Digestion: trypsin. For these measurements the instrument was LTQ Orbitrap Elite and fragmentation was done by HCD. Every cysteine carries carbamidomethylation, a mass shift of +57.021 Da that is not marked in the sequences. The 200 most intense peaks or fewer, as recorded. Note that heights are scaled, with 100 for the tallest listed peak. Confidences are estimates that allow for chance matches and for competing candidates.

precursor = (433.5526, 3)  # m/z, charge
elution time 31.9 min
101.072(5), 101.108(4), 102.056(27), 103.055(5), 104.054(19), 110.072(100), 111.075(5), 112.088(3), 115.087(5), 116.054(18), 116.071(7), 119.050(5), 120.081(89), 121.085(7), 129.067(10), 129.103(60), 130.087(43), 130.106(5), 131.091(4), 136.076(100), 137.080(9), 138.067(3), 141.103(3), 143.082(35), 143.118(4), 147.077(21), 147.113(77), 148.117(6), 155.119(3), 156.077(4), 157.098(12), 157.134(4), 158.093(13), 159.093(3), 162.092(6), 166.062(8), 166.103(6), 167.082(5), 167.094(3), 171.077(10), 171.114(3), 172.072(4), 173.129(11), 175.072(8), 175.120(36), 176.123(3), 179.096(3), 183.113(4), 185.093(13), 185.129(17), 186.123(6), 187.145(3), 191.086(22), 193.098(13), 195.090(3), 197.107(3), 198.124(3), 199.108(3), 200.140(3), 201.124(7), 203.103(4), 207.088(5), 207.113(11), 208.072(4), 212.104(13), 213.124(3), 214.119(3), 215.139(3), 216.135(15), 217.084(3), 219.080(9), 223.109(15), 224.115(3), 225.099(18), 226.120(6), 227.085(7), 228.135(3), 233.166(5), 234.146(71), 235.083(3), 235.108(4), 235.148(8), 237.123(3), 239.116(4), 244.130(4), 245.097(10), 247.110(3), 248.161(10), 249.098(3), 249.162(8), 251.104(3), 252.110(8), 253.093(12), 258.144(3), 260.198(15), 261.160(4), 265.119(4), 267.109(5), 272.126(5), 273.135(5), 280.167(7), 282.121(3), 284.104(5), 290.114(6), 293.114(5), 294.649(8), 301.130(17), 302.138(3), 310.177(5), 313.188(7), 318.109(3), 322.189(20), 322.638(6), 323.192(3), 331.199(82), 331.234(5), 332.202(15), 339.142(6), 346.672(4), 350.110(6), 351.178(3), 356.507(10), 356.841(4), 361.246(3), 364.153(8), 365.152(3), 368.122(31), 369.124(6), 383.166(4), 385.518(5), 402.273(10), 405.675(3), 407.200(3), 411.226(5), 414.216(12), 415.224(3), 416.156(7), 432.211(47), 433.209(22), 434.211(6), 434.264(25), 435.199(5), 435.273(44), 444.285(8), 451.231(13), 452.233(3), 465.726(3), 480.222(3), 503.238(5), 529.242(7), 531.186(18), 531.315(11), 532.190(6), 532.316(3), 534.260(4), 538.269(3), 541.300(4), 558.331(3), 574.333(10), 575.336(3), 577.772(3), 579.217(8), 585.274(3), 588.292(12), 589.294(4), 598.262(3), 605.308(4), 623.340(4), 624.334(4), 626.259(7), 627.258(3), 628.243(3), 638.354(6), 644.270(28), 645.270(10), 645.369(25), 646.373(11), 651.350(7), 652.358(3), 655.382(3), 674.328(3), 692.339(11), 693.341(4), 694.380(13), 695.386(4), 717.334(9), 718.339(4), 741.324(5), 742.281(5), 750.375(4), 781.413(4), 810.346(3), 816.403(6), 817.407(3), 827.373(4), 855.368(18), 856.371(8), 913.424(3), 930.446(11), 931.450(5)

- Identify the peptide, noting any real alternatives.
  IYHDDPNIPSK (confidence 0.99)

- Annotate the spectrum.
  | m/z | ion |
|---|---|
| 101.108 | immonium K |
| 110.072 | immonium H |
| 111.075 | immonium H isotope |
| 129.103 | y1-H2O |
| 130.087 | y1-NH3 |
| 130.106 | y1-H2O isotope |
| 131.091 | y1-NH3 isotope |
| 136.076 | immonium Y |
| 137.080 | immonium Y isotope |
| 147.113 | y1 |
| 148.117 | y1 isotope |
| 157.098 | y3-H2O 2+ |
| 166.103 | y3 2+ |
| 216.135 | y2-H2O |
| 234.146 | y2 |
| 235.148 | y2 isotope |
| 249.162 | a2 |
| 313.188 | y3-H2O |
| 322.638 | b5 2+ |
| 331.199 | y3 |
| 332.202 | y3 isotope |
| 368.122 | int. HDD |
| 369.124 | int. HDD isotope |
| 414.216 | b3 |
| 416.156 | int. YHD |
| 444.285 | y4 |
| 503.238 | y9-NH3 2+ |
| 529.242 | b4 |
| 531.186 | int. YHDD |
| 532.190 | int. YHDD isotope |
| 541.300 | y5-NH3 |
| 558.331 | y5 |
| 626.259 | b5-H2O |
| 627.258 | b5-H2O isotope |
| 638.354 | y6-NH3 |
| 644.270 | b5 |
| 645.270 | b5 isotope |
| 655.382 | y6 |
| 741.324 | b6 |
| 827.373 | a7 |
| 855.368 | b7 |
| 856.371 | b7 isotope |
Probably co-isolated: FSHNVEHEFR, charge 3, m/z 434.54; its peaks: y1 175.120, b2 235.108, y2 322.189, y3 451.231, y4 588.292, y5 717.334, y6 816.403, y7 930.446